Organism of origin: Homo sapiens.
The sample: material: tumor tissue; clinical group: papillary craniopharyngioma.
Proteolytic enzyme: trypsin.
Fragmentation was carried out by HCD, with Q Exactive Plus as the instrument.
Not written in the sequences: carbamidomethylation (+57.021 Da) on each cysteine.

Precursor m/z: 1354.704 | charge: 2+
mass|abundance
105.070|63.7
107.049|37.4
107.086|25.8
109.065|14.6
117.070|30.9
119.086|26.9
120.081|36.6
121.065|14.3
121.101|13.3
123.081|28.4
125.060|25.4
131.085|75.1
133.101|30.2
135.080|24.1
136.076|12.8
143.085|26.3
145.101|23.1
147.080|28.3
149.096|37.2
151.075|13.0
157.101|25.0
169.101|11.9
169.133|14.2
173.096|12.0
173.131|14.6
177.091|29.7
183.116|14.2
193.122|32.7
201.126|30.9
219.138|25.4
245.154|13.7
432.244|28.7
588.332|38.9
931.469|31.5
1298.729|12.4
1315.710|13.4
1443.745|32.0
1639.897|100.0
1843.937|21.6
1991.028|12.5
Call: LDSLTTSFGFPVGAATLVDEVGVDVAK
How sure: 0.90
Theoretical neutral mass: 2707.3956 Da
Backbone bonds with an ion: 7 of 26
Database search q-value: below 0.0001
From protein: Trifunctional enzyme subunit alpha, mitochondrial (HADHA, P40939)
Organism: Homo sapiens
Order not shown by the fragments: L1-S7, F8-F10, P11-V12, G13-A14, A15-V18, D19-V21, G22-V23, D24-K27
Peaks accounted for:
ion	m/z
imm. F	120.08
a2	201.13
y4	432.24
y6	588.33
y9	931.47
y13	1315.71
y15	1443.75
y17	1639.90
y20	1991.03